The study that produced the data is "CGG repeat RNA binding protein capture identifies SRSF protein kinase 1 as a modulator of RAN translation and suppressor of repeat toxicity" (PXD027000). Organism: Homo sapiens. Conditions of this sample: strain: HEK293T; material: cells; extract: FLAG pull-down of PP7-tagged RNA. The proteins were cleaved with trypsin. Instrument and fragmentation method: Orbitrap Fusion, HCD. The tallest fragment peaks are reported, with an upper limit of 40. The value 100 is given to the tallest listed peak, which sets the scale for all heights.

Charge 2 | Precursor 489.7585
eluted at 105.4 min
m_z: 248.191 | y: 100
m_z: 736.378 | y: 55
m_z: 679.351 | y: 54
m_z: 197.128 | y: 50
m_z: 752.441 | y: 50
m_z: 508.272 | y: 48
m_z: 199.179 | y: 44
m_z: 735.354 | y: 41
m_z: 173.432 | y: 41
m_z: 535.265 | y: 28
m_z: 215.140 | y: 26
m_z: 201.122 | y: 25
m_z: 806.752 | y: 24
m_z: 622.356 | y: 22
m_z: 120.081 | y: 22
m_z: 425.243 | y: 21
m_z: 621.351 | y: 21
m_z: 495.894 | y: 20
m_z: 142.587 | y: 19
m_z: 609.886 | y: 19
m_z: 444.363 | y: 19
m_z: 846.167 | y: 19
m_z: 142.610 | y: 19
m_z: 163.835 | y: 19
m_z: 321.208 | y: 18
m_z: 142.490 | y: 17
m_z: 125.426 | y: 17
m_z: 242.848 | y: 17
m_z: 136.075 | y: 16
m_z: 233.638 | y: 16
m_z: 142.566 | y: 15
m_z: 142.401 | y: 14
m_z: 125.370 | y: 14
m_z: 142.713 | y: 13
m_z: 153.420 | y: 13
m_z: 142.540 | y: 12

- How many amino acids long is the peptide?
  8 residues.

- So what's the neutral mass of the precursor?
  977.502 Da, where the mass equals 2 times (m/z − 1.00728).

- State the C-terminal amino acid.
  Lysine, i.e. K.

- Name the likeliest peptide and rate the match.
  {"ELDIMEPK(+4)": "99%"}

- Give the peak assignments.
  248.191 is y2; 508.272 is y4; 621.351 is y5; 736.378 is y6; 425.243 is y7(2+); 215.140 is a2

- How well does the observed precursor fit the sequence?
  Since the calculated m/z is 489.7593, the error works out to -1.7 ppm.

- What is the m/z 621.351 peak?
  The ion y5 accounts for m/z 621.351: the last 5 residues (IMEPK), charge 1+.